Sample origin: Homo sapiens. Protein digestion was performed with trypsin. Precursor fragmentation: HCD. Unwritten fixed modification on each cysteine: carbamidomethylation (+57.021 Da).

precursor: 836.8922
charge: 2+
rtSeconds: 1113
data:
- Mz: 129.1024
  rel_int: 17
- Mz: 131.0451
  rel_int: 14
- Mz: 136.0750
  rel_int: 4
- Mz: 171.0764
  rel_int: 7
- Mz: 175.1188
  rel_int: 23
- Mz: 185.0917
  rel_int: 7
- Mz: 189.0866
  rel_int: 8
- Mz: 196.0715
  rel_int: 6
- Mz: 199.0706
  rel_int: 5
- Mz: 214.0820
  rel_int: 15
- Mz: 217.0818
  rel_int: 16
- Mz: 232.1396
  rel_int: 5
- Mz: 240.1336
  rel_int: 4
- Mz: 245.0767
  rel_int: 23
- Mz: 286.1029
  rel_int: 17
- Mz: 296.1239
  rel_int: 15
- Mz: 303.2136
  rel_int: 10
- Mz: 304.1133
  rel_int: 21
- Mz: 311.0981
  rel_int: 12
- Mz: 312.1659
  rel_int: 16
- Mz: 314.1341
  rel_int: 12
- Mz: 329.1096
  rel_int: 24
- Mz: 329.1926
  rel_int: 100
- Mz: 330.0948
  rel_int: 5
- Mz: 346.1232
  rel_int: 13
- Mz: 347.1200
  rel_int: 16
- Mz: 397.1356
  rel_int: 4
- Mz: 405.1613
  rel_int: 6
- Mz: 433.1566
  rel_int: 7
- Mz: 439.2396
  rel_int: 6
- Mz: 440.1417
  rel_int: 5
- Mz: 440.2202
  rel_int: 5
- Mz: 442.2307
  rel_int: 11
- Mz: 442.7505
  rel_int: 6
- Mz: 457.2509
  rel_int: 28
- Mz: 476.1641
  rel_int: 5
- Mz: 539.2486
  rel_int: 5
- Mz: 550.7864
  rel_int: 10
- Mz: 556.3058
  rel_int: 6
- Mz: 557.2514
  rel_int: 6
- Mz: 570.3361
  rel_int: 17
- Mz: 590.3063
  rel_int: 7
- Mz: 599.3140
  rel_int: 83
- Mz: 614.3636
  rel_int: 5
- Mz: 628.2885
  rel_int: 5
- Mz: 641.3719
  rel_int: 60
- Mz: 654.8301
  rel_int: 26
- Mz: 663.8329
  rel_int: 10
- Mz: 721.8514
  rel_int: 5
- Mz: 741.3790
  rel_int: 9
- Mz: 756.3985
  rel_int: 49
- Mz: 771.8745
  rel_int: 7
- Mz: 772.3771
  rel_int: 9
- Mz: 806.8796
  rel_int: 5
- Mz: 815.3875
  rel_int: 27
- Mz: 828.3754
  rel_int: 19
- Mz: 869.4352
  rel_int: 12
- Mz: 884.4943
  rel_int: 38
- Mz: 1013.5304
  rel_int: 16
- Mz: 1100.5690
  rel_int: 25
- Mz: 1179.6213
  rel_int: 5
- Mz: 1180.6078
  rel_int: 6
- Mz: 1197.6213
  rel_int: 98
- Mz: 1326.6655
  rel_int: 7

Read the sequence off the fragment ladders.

Precursor record: m/z 836.8922 | charge 2+ | neutral mass 1671.770 Da.

y series, read from the C-terminus, beginning at water plus a proton (19.018):
y1 175.1188: +156.1010 = R
y2 232.1396: +57.0208 = G
y3 329.1926: +97.0530 = P
y4 457.2509: +128.0583 = Q
y5 570.3361: +113.0852 = L/I
y6 641.3719: +71.0358 = A
y7 756.3985: +115.0266 = D
y8 884.4943: +128.0958 = K
y9 1013.5304: +129.0361 = E
y10 1100.5690: +87.0386 = S
y11 1197.6213: +97.0523 = P
y12 1326.6655: +129.0442 = E
From the final y ion to the full peptide (MH+): 346.11 = possibly C(+57.02) + W

The b series goes from the N-terminus, and its starting value is a proton (1.007):
b1 131.0451: +130.0378 = S with the terminal +43.01
b3 347.1200: +216.0749 = possibly D + T, or E + S
b4 476.1641: +129.0441 = E

So far the sequence reads [Carbamyl]-S(216.0749 Da)EPSEKDALQPGR, with masses in place of the unread parts. L stands for leucine or isoleucine, which have the same mass.

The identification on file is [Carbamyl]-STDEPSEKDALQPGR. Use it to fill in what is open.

216.0749 Da is TD, whose residues add up to 216.075.
Whole peptide: calculated 1671.770 Da, measured 1671.770.

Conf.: confident, 99%
Fragment assignments: b1 131.0451, y1 175.1188, int(PS) 185.0917, int(TD-CO) 189.0866, int(TD-H2O) 199.0706, b2-H2O 214.0820, int(TD) 217.0818, y2 232.1396, int(DE) 245.0767, int(EPS-H2O) 296.1239, y3-NH3 312.1659, int(EPS) 314.1341, b3-H2O 329.1096, y3 329.1926, int(TDE) 346.1232, b3 347.1200, y4-H2O 439.2396, y4-NH3 440.2202, int(PSEK) 442.2307, y8(2+) 442.7505, y4 457.2509, b4 476.1641, y10(2+) 550.7864, y5 570.3361, y11-H2O(2+) 590.3063, y11(2+) 599.3140, int(PSEKDA) 628.2885, y6 641.3719, y12-H2O(2+) 654.8301, y12(2+) 663.8329, y7 756.3985, y14(2+) 771.8745, y14(2+) isotope 772.3771, precursor-NH3(2+) 828.3754, y8 884.4943, y9 1013.5304, y10 1100.5690, y11-H2O 1179.6213, y11 1197.6213, y12 1326.6655